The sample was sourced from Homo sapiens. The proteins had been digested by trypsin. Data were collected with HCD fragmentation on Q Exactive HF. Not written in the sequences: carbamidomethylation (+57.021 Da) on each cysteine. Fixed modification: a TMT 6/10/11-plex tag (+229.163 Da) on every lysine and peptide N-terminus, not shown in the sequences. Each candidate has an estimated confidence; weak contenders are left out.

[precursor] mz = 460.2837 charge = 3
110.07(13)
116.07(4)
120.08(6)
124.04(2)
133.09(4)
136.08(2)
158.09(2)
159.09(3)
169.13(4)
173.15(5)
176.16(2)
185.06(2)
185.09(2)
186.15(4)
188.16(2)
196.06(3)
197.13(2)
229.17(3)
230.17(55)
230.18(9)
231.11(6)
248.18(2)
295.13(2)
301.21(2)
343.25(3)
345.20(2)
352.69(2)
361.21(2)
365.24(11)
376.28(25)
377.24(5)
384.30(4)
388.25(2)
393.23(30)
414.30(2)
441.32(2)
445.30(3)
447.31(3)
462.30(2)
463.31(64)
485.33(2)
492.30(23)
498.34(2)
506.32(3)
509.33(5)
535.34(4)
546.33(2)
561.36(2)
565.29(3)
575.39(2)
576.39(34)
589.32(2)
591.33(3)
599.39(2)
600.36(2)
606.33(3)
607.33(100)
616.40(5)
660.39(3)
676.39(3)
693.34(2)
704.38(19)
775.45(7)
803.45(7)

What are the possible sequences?
YVDPVISK 99%

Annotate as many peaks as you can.
- 376.28: y1
- 463.31: y2
- 576.39: y3
- 393.23: b1
- 492.30: b2
- 607.33: b3
- 704.38: b4
- 803.45: b5
- 445.30: y2-H2O
- 589.32: b3-H2O
- 365.24: a1
- 676.39: a4
- 775.45: a5
- 169.13: int. PV-CO
- 197.13: int. PV
- 136.08: immonium Y
- 230.17: tag ion

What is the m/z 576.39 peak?
m/z: 576.39 | Ion: y3 | Description: the last 3 residues (ISK), charge 1+